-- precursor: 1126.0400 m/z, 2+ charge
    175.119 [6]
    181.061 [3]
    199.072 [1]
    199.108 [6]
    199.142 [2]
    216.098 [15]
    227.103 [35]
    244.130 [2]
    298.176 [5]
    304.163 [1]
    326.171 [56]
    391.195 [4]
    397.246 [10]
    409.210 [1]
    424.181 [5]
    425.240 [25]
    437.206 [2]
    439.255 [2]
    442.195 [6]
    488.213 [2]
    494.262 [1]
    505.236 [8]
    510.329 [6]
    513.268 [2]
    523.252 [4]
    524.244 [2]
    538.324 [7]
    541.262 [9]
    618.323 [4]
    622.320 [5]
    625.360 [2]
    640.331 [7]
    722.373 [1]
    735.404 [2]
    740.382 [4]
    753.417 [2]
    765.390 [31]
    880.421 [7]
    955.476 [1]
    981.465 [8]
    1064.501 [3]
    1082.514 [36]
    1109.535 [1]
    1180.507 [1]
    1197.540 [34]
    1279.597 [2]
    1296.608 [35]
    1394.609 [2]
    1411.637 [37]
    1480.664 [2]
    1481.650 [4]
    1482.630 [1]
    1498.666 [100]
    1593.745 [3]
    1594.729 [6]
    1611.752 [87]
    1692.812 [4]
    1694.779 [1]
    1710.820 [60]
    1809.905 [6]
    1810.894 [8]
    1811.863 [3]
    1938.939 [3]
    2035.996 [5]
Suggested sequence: SQPEVVLSDVDTTDFLNSER
P(correct): 99%
Not ruled out: nothing close
Modifications: none
Theoretical neutral mass: 2250.0652 Da
Mass error: +0.1 ppm
Matched intensity: 93%
Cleavages seen: 18 of 19
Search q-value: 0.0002
Protein match: Protein hu-li tai shao isoform X1 (LOC113496708, A0A7E5VTZ6)
Protein's organism: Trichoplusia ni
Neutral mass: 2250.065 Da
Ion assignments: y1 175.119, b2-NH3 199.072, internal PE-CO 199.108, internal VV 199.142, b2 216.098, internal PE 227.103, y2 304.163, internal PEV 326.171, y3 391.195, b4-H2O 424.181, internal PEVV 425.240, b4 442.195, y4-NH3 488.213, y4 505.236, a5 513.268, b5-H2O 523.252, internal PEVVL 538.324, b5 541.262, y5 618.323, b6-H2O 622.320, internal PEVVLS 625.360, b6 640.331, b7-H2O 735.404, b7 753.417, y6 765.390, y7 880.421, b9 955.476, y8 981.465, y9-H2O 1064.501, y9 1082.514, y10-NH3 1180.507, y10 1197.540, y11 1296.608, y12-NH3 1394.609, y12 1411.637, y13-H2O 1480.664, y13-NH3 1481.650, y13 1498.666, y14-H2O 1593.745, y14-NH3 1594.729, y14 1611.752, y15-H2O 1692.812, y15 1710.820, y16 1809.905, y16 M+1 1810.894, y17 1938.939, y18 2035.996

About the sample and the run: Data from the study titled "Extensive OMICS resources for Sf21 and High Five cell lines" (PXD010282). Species listed for the study: Spodoptera frugiperda and Trichoplusia ni. Sample conditions: strain: High Five; material: cells; extract: tryptic peptides, high pH reversed-phase prefractionated; method: MaxQuant Andromeda peak list, HCD FTMS. The digestion used trypsin. Multiply charged fragments may be listed at their singly charged m/z, since the data were charge-deconvoluted.